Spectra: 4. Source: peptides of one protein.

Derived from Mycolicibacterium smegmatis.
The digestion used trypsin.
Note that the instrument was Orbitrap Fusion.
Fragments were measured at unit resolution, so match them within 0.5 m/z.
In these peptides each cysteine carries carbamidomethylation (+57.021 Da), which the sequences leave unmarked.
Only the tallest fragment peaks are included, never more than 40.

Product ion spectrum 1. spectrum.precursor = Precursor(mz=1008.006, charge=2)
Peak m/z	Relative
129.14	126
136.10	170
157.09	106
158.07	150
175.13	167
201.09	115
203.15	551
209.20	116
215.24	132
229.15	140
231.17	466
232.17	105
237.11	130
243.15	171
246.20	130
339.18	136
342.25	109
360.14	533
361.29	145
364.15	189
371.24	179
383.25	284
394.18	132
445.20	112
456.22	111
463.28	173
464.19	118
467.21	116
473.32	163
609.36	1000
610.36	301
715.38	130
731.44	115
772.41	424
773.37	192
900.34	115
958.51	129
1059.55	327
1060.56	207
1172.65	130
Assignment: MVELNQQITWYPEHVK [near certain]
Fragment matches: 129.14 y_1-H2O, 136.10 Y immonium, 203.15 a_2, 229.15 y_2-NH3, 231.17 b_2, 246.20 y_2, 342.25 b_3-H2O, 360.14 b_3, 361.29 b_3 isotope, 383.25 y_3, 445.20 a_4, 456.22 b_4-NH3, 473.32 b_4, 609.36 y_5, 610.36 y_5 isotope, 715.38 b_6, 772.41 y_6, 773.37 y_6 isotope, 958.51 y_7, 1059.55 y_8, 1060.56 y_8 isotope, 1172.65 y_9

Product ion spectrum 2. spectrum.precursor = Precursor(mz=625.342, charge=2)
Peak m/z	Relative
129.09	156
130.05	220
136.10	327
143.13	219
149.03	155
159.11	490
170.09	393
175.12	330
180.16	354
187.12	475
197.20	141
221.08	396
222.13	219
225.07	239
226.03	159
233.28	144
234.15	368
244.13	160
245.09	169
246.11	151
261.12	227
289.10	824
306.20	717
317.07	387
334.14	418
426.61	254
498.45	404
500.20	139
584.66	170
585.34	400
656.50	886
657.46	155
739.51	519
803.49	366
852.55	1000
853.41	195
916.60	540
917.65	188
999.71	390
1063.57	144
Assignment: WFLM[Oxidation]ASPILR [near certain]
Fragment matches: 175.12 y_1, 306.20 a_2, 334.14 b_2, 498.45 y_4, 585.34 y_5, 656.50 y_6, 657.46 y_6 isotope, 803.49 y_7, 916.60 y_8, 917.65 y_8 isotope, 1063.57 y_9

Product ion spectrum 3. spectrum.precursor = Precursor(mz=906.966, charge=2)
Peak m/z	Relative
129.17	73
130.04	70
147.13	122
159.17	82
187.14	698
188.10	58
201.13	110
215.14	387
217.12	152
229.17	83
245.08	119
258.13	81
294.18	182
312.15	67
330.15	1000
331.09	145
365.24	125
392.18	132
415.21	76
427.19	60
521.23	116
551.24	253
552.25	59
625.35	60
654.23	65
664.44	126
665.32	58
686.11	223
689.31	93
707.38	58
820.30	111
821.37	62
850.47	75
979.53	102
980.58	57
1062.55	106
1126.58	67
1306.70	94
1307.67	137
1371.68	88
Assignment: TLDLPFM[Oxidation]ESVIWAFK [near certain]
Fragment matches: 129.17 y_1-H2O, 147.13 y_1, 159.17 W immonium, 187.14 a_2, 215.14 b_2, 294.18 y_2, 312.15 b_3-H2O, 330.15 b_3, 365.24 y_3, 415.21 a_4, 551.24 y_4, 552.25 y_4 isotope, 664.44 y_5, 665.32 y_5 isotope, 686.11 y_11++, 850.47 y_7, 979.53 y_8, 980.58 y_8 isotope, 1126.58 y_9

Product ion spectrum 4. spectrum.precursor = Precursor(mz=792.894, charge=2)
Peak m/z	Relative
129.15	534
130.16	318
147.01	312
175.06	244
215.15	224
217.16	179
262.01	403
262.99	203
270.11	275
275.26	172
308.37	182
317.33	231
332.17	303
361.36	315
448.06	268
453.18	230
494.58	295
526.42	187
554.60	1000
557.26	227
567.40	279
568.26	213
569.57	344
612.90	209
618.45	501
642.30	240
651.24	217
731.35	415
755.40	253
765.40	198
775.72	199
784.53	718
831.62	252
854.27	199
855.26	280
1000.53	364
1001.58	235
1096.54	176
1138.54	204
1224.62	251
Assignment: TCVSHGIVLGNDGQK [near certain]
Fragment matches: 129.15 y_1-H2O, 147.01 y_1, 262.01 b_2, 275.26 y_2, 332.17 y_3, 361.36 b_3, 448.06 b_4, 557.26 a_5, 567.40 b_5-H2O, 569.57 y_11++, 612.90 y_12++, 618.45 y_6, 642.30 b_6, 731.35 y_7, 755.40 b_7, 854.27 b_8, 1000.53 y_10, 1001.58 y_10 isotope, 1138.54 b_11, 1224.62 y_12

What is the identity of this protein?
Isoleucine--tRNA ligase (ileS, A0QX46).

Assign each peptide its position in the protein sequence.
TLDLPFMESVIWAFK (151-165), MVELNQQITWYPEHVK (433-448), TCVSHGIVLGNDGQK (604-618), WFLMASPILR (643-652).

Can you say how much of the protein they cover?
Of 1040 residues, they cover 56 (5%).